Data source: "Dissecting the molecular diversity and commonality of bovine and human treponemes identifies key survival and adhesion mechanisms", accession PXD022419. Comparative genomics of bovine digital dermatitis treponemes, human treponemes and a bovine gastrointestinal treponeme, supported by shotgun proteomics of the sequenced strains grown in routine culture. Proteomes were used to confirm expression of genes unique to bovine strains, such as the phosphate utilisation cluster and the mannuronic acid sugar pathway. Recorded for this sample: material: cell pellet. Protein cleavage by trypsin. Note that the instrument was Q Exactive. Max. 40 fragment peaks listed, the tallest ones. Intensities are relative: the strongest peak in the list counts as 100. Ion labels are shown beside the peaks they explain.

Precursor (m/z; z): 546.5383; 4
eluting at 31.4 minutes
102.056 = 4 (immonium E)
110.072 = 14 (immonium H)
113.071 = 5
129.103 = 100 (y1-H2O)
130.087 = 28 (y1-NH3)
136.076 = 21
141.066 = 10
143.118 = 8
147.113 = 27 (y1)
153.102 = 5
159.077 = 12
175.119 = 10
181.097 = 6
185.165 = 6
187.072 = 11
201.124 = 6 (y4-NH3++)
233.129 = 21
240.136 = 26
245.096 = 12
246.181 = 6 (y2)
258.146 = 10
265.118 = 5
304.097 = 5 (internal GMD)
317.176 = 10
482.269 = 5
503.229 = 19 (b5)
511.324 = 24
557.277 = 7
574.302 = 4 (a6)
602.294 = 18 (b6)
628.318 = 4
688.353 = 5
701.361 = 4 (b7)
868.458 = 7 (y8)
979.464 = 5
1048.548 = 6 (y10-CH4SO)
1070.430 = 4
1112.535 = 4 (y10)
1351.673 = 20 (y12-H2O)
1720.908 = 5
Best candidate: KGMDAVVIEKPM[Oxidation]PDHTTAVK
Assignment confidence: high
Alternatives: none in contention
Formula: C94H159N25O30S2; Mass error: +5.3 ppm; Cleavages seen: 7 of 19; From protein: Acetate kinase (ackA, A0A0B7H073); Neutral mass: 2182.124 Da